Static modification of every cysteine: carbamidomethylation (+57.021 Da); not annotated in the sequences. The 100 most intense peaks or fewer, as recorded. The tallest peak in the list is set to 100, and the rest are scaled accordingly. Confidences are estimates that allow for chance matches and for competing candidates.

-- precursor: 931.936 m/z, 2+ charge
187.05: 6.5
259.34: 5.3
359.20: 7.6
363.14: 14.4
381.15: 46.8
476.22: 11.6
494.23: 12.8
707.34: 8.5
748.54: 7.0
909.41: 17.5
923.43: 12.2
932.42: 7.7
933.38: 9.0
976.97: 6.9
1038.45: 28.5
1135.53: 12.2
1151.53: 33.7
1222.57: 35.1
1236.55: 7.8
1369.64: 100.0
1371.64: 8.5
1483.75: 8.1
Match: ENHIFALESDSGGFSPR
Conf.: 99%
Theoretical neutral mass: 1861.8595 Da
Precursor neutral mass: 1861.857 Da
Peak annotations:
- 359.20: y3
- 363.14: b3-H2O
- 381.15: b3
- 476.22: b4-H2O
- 494.23: b4
- 707.34: y7
- 909.41: y9
- 923.43: p-NH3(2+)
- 1038.45: y10
- 1151.53: y11
- 1222.57: y12
- 1369.64: y13

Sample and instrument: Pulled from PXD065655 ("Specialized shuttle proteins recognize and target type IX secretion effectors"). Organism of origin: Flavobacterium johnsoniae. Recorded for this sample: strain: CJ1827 (streptomycin-resistant derivative of ATCC 17061); material: cell lysate; medium: Casitone Yeast Extract (CYE); extract: anti-GFP co-immunoprecipitation after DSSO cross-linking. Protein cleavage by trypsin. The data come from Q Exactive Plus. The peak lists were processed by MaxQuant, which moves fragments of known charge to their 1+ m/z.